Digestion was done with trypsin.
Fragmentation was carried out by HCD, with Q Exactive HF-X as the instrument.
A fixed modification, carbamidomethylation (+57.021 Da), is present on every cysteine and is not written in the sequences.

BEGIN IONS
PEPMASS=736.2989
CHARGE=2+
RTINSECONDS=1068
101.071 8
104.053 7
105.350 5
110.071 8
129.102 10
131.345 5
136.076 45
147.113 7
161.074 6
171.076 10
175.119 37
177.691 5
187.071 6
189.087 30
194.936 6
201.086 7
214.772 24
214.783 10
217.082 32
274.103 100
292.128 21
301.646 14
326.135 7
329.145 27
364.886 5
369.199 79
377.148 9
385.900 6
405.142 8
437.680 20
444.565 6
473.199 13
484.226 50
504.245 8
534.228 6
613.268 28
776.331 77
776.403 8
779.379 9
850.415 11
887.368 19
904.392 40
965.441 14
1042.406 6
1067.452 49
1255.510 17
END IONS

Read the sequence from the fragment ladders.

Since the precursor at m/z 736.2989 has charge 2+, its neutral mass is 1470.583 Da.

y ions, from the C-terminus, starting at water plus a proton (19.018):
y1 175.119: +156.101 = R
y3 369.199: +194.080 = a gap that may be G + H (this step gives no order)
y4 484.226: +115.027 = possibly D
y5 613.268: +129.042 = E
y6 776.331: +163.063 = Y
y7 904.392: +128.061 = Q
y8 1067.452: +163.060 = Y
y10 1255.510: +188.058 = a gap that may be G + M (this step gives no order)
Subtracting the last y ion from MH+: 216.08 = a gap that may be D + T, or E + S (this step gives no order)

b series, read from the N-terminus, starting from a proton (1.007):
b2 217.082: +216.075 = a gap that may be D + T, or E + S (this step gives no order)
b3 274.103: +57.021 = G
b4 405.142: +131.039 = M

Partial sequence: {216.075}GMYQYE{115.027}{194.080}R.

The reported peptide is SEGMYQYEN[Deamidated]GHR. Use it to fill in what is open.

SE weighs 216.075, for the gap of 216.075.
N[Deamidated] weighs 115.027, for the gap of 115.027.
GH weighs 194.080, for the gap of 194.080.
The peptide's calculated mass is 1470.583 Da.

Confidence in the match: secure
Peaks accounted for:
* 274.10 = b_3
* 369.20 = y_3
* 776.33 = y_6
* 484.23 = y_4
* 1067.45 = y_8
* 136.08 = immonium Y
* 904.39 = y_7
* 175.12 = y_1
* 217.08 = b_2
* 189.09 = a_2
* 613.27 = y_5
* 292.13 = int YQ
* 887.37 = y_7-NH3
* 1255.51 = y_10
* 377.15 = a_4
* 101.07 = immonium Q
* 110.07 = immonium H
* 405.14 = b_4
* 104.05 = immonium M
* 187.07 = int EG
* 534.23 = y_8^2